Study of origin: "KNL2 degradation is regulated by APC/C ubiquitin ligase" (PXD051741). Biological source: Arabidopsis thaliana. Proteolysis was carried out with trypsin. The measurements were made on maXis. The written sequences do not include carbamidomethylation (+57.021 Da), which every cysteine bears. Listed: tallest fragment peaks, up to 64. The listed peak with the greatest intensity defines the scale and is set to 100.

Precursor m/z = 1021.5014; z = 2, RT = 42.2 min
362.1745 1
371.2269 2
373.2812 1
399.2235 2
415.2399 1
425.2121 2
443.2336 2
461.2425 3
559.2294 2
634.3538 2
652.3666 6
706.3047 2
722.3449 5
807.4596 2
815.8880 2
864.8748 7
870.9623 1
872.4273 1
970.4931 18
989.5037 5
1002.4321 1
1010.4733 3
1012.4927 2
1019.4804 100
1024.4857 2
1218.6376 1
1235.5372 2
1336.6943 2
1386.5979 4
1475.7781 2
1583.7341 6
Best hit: GEDKEFSAEEISSM[Oxidation]ILIK (good, 90%)
Molecular formula: C88H144N20O33S
Calculated mass: 2040.9925 Da
Matched intensity: 9%
Bonds covered: 5 of 17
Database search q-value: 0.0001
From protein: Heat shock 70 kDa protein 3 (HSP70-3, O65719)
Position in protein: 113-130
Taxon: Arabidopsis thaliana
Observed mass: 2040.988 Da
Residues the ladder does not order: G1-D3, K4-E5, S7-I11, S12-I15, L16-K18
Interpreted peaks:
373.2812,y3
559.2294,b5
706.3047,b6
807.4596,y7
870.9623,y15^2
989.5037,parent-64^2
1012.4927,parent-18^2
1235.5372,b11
1336.6943,y12